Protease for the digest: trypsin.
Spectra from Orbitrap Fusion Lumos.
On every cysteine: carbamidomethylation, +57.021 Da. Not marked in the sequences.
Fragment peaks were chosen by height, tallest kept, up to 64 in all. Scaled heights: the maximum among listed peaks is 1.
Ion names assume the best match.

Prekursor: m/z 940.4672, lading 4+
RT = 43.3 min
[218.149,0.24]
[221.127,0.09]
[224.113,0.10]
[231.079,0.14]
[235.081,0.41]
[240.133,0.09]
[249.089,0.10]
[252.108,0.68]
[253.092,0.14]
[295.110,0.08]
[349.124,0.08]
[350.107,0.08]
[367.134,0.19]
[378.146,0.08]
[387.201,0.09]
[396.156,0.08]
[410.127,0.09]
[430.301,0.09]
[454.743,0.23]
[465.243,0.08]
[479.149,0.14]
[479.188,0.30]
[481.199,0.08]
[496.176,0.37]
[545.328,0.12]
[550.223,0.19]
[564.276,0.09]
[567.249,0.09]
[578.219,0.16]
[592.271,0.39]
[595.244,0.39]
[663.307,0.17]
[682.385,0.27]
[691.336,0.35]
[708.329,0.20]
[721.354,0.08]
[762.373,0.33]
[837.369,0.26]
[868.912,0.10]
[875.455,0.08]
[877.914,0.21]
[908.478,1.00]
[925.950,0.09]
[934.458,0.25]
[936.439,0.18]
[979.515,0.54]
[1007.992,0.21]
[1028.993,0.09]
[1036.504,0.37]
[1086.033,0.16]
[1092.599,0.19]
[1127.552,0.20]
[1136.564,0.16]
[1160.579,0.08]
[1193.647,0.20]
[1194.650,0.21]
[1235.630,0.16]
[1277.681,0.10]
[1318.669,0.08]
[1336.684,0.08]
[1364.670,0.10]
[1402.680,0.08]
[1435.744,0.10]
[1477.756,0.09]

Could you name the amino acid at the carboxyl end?
K, that is, lysine.

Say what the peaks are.
| m/z | ion |
|---|---|
| 218.149 | y2 +AK |
| 430.301 | y4 +LV |
| 545.328 | y5 +D |
| 682.385 | y6 +H |
| 908.478 | y8 +PE |
| 454.743 | y8++ |
| 979.515 | y9 +A |
| 1092.599 | y10 +L |
| 1193.647 | y11 +T |
| 252.108 | b2 +NH |
| 367.134 | b3 +D |
| 496.176 | b4 +E |
| 595.244 | b5 +V |
| 708.329 | b6 +I |
| 837.369 | b7 +E |
| 936.439 | b8 +V |
| 721.354 | b12++ |
| 877.914 | b15++ +PDT |
| 934.458 | b16++ +I |
| 1007.992 | b17++ +F |
| 1036.504 | b18++ +G |
| 691.336 | b18+++ |
| 1086.033 | b19++ +V |
| 1136.564 | b20++ +T |
| 235.081 | b2-NH3 |
| 349.124 | b3-H2O |
| 350.107 | b3-NH3 |
| 479.149 | b4-NH3 |
| 578.219 | b5-NH3 |
| 868.912 | b15-H2O++ |
| 925.950 | b16-NH3++ |
| 1127.552 | b20-H2O++ |
| 224.113 | a2 |
| 567.249 | a5 |
| 231.079 | M[Oxidation]T-H2O internal |
| 249.089 | M[Oxidation]T internal |
| 253.092 | HD internal |
| 295.110 | FM[Oxidation] internal |
| 378.146 | TFM[Oxidation]-H2O internal |
| 396.156 | TFM[Oxidation] internal |
| 465.243 | HDLV internal |
| 479.188 | PEHD internal |
| 481.199 | HDEV internal |
| 592.271 | PEHDL internal |
| 1194.650 | y11 isotope |

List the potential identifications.
NHDEVIEVFTTRPDTIFGVTFM[Oxidation]TLAPEHDLVAK (confidence 99%)

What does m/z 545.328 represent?
The peak at m/z 545.328 belongs to y5, i.e. the last 5 residues (DLVAK), charge 1+.

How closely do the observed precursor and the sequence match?
Computed m/z 940.4738, giving -7.0 ppm error.

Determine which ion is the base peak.
The peak at m/z 908.478 is the ion y8, which here means the last 8 residues (PEHDLVAK), charge 1+.

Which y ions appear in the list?
y2, y4, y5, y6, y8, y9, y10 and y11.